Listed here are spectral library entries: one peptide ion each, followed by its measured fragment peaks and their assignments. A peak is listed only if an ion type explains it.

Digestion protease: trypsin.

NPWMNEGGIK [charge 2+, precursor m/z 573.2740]
• 84.082|9% "K-NH3 immonium"
• 86.097|10% "L/I immonium"
• 129.103|11% "y1-H2O"
• 130.087|13% "y1-NH3"
• 147.113|19% "y1"
• 159.092|33% "W immonium"
• 184.108|18% "a2"
• 195.077|29% "b2-NH3"
• 212.103|8% "b2"
• 244.093|3% "int NE"
• 256.145|15% "int PW-CO"
• 284.140|17% "int PW"
• 317.218|6% "y3"
• 358.136|3% "int NEGG"
• 374.238|19% "y4"
• 381.155|16% "b3-NH3"
• 398.183|17% "b3"
• 459.214|6% "y8-NH3^2"
• 485.274|6% "y5-H2O"
• 503.284|9% "y5"
• 516.252|37% "y9^2"
• 564.267|7% "precursor-H2O^2"
• 617.326|56% "y6"
• 730.353|5% "y7-H2O"
• 731.343|5% "y7-NH3"
• 748.365|100% "y7"
• 917.418|4% "y8-NH3"
• 934.445|27% "y8"
Probability correct: 99%

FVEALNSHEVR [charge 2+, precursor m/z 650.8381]
• 110.072|100% "H immonium"
• 120.081|84% "F immonium"
• 175.119|16% "y1"
• 219.149|92% "a2"
• 247.144|36% "b2"
• 274.187|14% "y2"
• 300.157|11% "int VEA"
• 376.187|18% "b3"
• 627.321|8% "y5"
• 741.365|56% "y6"
• 854.451|37% "y7"
• 925.479|18% "y8"
• 1054.526|68% "y9"
Probability correct: 99%

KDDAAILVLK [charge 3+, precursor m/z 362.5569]
• 84.082|39% "K-NH3 immonium"
• 86.097|100% "L/I immonium"
• 129.102|31% "y1-H2O"
• 130.086|19% "y1-NH3"
• 147.113|34% "y1"
• 185.165|20% "int LV-CO"
• 199.181|7% "int IL-CO"
• 213.160|13% "int LV"
• 227.174|3% "int IL"
• 242.187|6% "y2-H2O"
• 244.129|13% "b2"
• 260.197|33% "y2"
• 302.101|4% "int DDA"
• 326.245|2% "int ILV"
• 341.146|2% "b3-H2O"
• 359.157|5% "b3"
• 359.265|21% "y3"
• 412.185|4% "b4-H2O"
• 430.194|14% "b4"
• 472.350|29% "y4"
• 473.236|4% "a5"
• 483.219|5% "b5-H2O"
• 501.232|30% "b5"
• 585.431|5% "y5"
• 614.314|9% "b6"
Probability correct: 99%

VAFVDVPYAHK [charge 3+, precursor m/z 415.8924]
• 110.072|18% "H immonium"
• 120.081|100% "F immonium"
• 129.102|17% "y1-H2O"
• 130.087|9% "y1-NH3"
• 136.076|7% "Y immonium"
• 143.118|34% "a2"
• 147.113|11% "y1"
• 171.113|19% "b2"
• 187.108|7% "int VD-CO"
• 191.118|32% "int AF-CO"
• 209.105|8% "int AH"
• 215.103|6% "int VD"
• 219.115|16% "int AF"
• 219.149|50% "int FV-CO"
• 247.144|13% "int FV"
• 266.161|10% "y2-H2O"
• 284.171|18% "y2"
• 308.165|11% "y5^2"
• 318.181|10% "b3"
• 355.207|12% "y3"
• 362.171|33% "int FVD"
• 469.221|8% "int PYAH"
• 518.272|14% "y4"
• 532.272|7% "b5"
• 615.325|60% "y5"
• 714.392|10% "y6"
• 829.421|24% "y7"
• 928.489|8% "y8"
Probability correct: 99%

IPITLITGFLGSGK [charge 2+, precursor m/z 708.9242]
• 86.094|46% "L/I immonium"
• 120.081|35% "F immonium"
• 291.164|25% "y3"
• 348.189|43% "y4"
• 407.261|50% "b4-H2O"
• 425.271|64% "b4"
• 538.366|29% "b5"
• 665.359|60% "y7"
• 766.413|100% "y8"
• 1093.629|50% "y11"
• 1206.725|53% "y12"
• 1303.763|25% "y13"
Probability correct: 99%